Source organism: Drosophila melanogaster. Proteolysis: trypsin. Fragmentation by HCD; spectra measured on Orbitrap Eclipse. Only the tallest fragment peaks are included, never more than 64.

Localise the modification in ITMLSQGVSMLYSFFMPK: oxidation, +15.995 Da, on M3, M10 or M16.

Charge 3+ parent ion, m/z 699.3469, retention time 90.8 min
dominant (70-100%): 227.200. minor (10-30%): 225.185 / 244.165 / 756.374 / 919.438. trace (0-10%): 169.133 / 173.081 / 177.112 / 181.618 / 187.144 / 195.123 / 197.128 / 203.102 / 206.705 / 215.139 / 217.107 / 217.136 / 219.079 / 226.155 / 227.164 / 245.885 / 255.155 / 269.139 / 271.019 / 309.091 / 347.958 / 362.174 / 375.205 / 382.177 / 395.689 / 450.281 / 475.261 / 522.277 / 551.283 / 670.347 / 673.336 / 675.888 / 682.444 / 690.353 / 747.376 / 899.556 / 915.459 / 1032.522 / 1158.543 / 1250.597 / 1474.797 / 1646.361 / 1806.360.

It sits on M3: ITM[+15.9949]LSQGVSMLYSFFMPK. M3 accounts for b3 at 362.174, b7 at 747.376 and y10 at 1250.597, which M10 cannot do. ion(s): y6 at 756.374, y7 at 919.438 and y8 at 1032.522 | fits: M3 | does not fit: M16.

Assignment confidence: near certain, 99%
Explained peaks: a2 at 187.144; b2-H2O at 197.128; b2 at 215.139; y2-H2O at 226.155; y2 at 244.165; b3 at 362.174; y3 at 375.205; internal SFF at 382.177; b4 at 475.261; y4 at 522.277; b6 at 690.353; b7 at 747.376; y6 at 756.374; b9-H2O at 915.459; y7 at 919.438; y8 at 1032.522; y10 at 1250.597